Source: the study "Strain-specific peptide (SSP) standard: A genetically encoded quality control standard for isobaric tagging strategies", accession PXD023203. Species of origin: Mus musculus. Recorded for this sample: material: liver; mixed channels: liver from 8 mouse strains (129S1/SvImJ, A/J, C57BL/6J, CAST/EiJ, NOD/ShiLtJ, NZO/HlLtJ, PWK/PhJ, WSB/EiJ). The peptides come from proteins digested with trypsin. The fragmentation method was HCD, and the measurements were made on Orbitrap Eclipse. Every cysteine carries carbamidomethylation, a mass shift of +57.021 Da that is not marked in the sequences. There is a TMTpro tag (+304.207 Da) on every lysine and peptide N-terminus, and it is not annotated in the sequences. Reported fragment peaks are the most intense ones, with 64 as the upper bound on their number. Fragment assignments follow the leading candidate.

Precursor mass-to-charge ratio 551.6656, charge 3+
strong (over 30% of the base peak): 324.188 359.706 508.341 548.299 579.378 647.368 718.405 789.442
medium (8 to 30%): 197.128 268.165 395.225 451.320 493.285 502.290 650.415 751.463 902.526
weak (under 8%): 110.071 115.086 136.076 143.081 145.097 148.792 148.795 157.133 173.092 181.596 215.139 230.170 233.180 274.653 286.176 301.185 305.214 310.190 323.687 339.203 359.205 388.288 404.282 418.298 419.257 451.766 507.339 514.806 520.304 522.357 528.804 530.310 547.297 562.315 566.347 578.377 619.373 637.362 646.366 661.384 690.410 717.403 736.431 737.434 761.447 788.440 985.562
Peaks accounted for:
m/z 451.320: y1
m/z 508.341: y2
m/z 579.378: y3
m/z 650.415: y4
m/z 751.463: y5
m/z 419.257: b1
m/z 548.299: b2
m/z 647.368: b3
m/z 718.405: b4
m/z 789.442: b5
m/z 902.526: b6
m/z 985.562: b7-H2O
m/z 520.304: a2
m/z 619.373: a3
m/z 690.410: a4
m/z 761.447: a5
m/z 115.086: AA-CO internal
m/z 143.081: AA internal
m/z 145.097: TA-CO internal
m/z 173.092: TA internal
m/z 197.128: LT-H2O internal
m/z 215.139: LT internal
m/z 268.165: ALT-H2O internal
m/z 286.176: ALT internal
m/z 305.214: cleaved tag
Top hit: NEVAALTAAGK
Estimated probability: 99%
Close rivals: nothing close
Mods: only the fixed ones
Formula: C60[13C]14H127N15[15N]4O22
Precursor error: -0.3 ppm
Explained intensity: 71%
Cleavages seen: 10 of 10
From protein: ATP synthase F(1) complex subunit gamma, mitochondrial (Atp5f1c, Q91VR2)
Location: 116-126
Organism: Mus musculus